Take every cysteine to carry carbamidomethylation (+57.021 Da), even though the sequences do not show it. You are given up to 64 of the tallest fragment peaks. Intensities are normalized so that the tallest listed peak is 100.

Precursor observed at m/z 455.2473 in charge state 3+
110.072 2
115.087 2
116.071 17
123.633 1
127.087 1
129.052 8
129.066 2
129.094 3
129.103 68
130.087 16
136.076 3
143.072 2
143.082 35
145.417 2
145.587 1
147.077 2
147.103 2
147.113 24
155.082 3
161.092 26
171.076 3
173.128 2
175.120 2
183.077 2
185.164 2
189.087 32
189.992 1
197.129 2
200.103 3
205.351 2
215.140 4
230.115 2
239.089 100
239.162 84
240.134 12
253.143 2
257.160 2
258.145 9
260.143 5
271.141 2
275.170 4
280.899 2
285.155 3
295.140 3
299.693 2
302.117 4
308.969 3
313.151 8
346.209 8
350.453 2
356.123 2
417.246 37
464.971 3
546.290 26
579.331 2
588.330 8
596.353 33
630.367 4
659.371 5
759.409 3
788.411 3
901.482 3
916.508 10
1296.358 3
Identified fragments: y1+ +K (147.113), y2+ +Q (275.170), y3+ +A (346.209), y4+ +A (417.246), y5+ +E (546.290), y6+ +L (659.371), y7+ +E (788.411), y8+ +K (916.508), y10++ +MK (588.330), b2+ +ST (189.087), y1-H2O+ (129.103), y1-NH3+ (130.087), y2-H2O+ (257.160), y2-NH3+ (258.145), b2-H2O+ (171.076), b3-H2O+ (302.117), a2+ (161.092), internal AAQ (271.141)
Interpretation: STMKKELEAAQK
ID confidence: near certain
PTMs: none | Formula: C57H102N16O20S | Calculated monoisotopic mass: 1362.7177 Da | Matched intensity: 42% | Species: Homo sapiens | Measured neutral mass: 1362.720 Da | Order not shown by the fragments: S1-T2, M3-K4

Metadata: The biological source of the sample is Homo sapiens. Proteins were digested with trypsin. The method of fragmentation was HCD.